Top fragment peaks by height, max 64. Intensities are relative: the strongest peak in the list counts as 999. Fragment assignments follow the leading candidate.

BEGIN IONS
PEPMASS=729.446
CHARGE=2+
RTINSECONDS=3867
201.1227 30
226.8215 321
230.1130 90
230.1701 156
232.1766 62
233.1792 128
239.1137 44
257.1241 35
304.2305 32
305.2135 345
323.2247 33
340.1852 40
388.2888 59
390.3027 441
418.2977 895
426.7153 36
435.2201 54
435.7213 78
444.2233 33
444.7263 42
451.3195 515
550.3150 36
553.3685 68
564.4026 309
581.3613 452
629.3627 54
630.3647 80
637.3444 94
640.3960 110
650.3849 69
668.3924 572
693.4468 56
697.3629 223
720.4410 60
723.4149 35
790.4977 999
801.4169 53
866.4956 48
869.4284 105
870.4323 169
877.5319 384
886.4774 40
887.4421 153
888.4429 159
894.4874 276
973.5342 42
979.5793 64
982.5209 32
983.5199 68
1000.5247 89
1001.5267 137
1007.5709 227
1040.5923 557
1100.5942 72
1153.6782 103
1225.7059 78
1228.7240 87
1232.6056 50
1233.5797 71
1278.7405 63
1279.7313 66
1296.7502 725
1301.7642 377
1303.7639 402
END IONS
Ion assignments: {"y4": 790.4977, "b1": 418.2977, "b3": 668.3924, "y6": 1040.5923, "y1": 451.3195, "b2": 581.3613, "a1": 390.3027, "y5": 877.5319, "cleaved tag": 305.2135, "y2": 564.4026, "b5": 894.4874, "b6": 1007.5709, "a3": 640.3960, "b3-H2O": 650.3849, "a2": 553.3685, "a6": 979.5793, "parent-H2O++": 720.4410, "y3": 693.4468, "a5": 866.4956, "int(PEL)": 340.1852}
Top candidate: [TMTpro]-IYSPELK[TMTpro] (confidence 99%)
Modified residues: a TMTpro tag on the N-terminus and a TMTpro tag on K7 | Formula: C56[13C]14H114N10[15N]4O18 | Monoisotopic mass: 1456.8787 Da | Matched intensity: 57% | Protein match: histidine kinase (pilS, Q6MMW1) | Protein positions: 275-281 | Observed mass: 1456.877 Da

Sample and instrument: Sample species: Bdellovibrio bacteriovorus HD100. Proteins were digested with trypsin. The instrument in this experiment was Orbitrap Fusion Lumos.